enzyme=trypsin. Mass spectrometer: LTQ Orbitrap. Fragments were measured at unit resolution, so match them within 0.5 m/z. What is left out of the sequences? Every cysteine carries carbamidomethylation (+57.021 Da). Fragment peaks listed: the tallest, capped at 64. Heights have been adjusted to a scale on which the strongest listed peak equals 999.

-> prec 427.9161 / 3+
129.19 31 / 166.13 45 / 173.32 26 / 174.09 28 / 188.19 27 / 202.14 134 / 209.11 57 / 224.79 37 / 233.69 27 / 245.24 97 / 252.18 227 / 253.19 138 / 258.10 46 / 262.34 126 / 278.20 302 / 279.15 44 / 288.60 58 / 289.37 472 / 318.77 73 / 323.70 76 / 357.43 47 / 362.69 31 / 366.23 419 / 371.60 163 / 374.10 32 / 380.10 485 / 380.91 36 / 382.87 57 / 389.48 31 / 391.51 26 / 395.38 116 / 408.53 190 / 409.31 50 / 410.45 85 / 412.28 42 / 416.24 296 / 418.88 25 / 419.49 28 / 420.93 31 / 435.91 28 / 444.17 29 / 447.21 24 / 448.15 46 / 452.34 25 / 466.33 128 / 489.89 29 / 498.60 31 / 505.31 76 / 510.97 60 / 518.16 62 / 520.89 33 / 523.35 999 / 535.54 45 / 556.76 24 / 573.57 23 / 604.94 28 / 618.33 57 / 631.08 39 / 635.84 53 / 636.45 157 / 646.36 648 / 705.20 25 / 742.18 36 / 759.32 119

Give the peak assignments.
395.38 (y3); 466.33 (y4); 523.35 (y5); 262.34 (y5++); 636.45 (y6); 318.77 (y6++); 382.87 (y7++); 520.89 (y9++); 646.36 (b5); 759.32 (b6); 380.10 (b6++)

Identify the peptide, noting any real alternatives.
KLFEQLGATFK
Probability correct: 99%

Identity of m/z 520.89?
The ion y9++ gives the peak at m/z 520.89; it corresponds to the last 9 residues (FEQLGATFK), charge 2+.

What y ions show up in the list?
y3, y4, y5, y6, y7 and y9.